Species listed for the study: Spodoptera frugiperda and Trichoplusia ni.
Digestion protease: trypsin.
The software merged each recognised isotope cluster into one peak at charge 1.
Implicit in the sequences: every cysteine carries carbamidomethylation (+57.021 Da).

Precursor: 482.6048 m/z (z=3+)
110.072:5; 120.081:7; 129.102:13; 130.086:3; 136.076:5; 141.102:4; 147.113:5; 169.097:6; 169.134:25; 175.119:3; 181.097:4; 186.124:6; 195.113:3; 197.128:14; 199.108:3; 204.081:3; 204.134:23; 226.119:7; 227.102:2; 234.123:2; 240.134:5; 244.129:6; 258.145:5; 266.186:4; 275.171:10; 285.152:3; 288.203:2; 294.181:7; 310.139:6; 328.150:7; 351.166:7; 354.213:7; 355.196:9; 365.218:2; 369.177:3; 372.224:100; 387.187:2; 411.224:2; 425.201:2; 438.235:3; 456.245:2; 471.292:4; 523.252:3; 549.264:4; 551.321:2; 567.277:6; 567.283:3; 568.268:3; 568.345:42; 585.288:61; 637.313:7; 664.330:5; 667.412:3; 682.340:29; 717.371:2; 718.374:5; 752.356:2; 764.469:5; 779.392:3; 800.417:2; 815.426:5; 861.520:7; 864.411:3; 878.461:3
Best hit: KEPTEPPVPVPAGK
Estimated confidence: secure, 99%
Competing matches: -
PTMs: none
Precursor error: -0.0 ppm
Intensity explained: 82%
Cleavages seen: 12 of 13
Identified fragments: 147.113 -> y1; 204.134 -> y2; 275.171 -> y3; 372.224 -> y4; 471.292 -> y5; 568.345 -> y6; 667.412 -> y7; 764.469 -> y8; 861.520 -> y9; 258.145 -> b2; 355.196 -> b3; 456.245 -> b4; 585.288 -> b5; 682.340 -> b6; 779.392 -> b7; 878.461 -> b8; 129.102 -> y1-H2O; 130.086 -> y1-NH3; 186.124 -> y2-H2O; 354.213 -> y4-H2O; 551.321 -> y6-NH3; 240.134 -> b2-H2O; 169.097 -> b3-H2O^2; 438.235 -> b4-H2O; 567.277 -> b5-H2O; 664.330 -> b6-H2O; 169.134 -> internal PV-CO; 181.097 -> internal PT-H2O; 195.113 -> internal PP; 197.128 -> internal PV; 199.108 -> internal PT; 226.119 -> internal PAG; 227.102 -> internal EP; 294.181 -> internal PPV; 310.139 -> internal EPT-H2O; 328.150 -> internal EPT; 365.218 -> internal PVPA; 425.201 -> internal PTEP